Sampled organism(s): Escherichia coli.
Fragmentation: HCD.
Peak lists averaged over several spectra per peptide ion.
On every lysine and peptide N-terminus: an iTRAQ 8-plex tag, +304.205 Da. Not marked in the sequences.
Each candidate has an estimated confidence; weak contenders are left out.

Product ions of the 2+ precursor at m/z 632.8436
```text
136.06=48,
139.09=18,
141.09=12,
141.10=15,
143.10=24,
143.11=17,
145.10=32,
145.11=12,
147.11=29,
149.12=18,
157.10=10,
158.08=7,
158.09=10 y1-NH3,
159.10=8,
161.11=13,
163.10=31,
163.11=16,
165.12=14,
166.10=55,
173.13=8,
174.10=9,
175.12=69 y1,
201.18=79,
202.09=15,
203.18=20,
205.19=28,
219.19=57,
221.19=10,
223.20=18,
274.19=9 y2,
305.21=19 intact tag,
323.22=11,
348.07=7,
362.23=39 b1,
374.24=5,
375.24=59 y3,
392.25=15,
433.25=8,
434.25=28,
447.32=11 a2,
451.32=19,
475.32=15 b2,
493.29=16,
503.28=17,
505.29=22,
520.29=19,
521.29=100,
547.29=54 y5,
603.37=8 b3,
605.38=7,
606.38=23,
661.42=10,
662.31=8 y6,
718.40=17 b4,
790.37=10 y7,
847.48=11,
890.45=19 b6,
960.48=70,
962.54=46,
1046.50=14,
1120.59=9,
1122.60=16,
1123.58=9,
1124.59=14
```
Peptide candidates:
* GIQDGDTVR [99%]
Modified residues: only the fixed ones; Molecular formula: C45[13C]7H89N16[15N]O19; Protein's organism: Escherichia coli; Residues the ladder does not order: G5-D6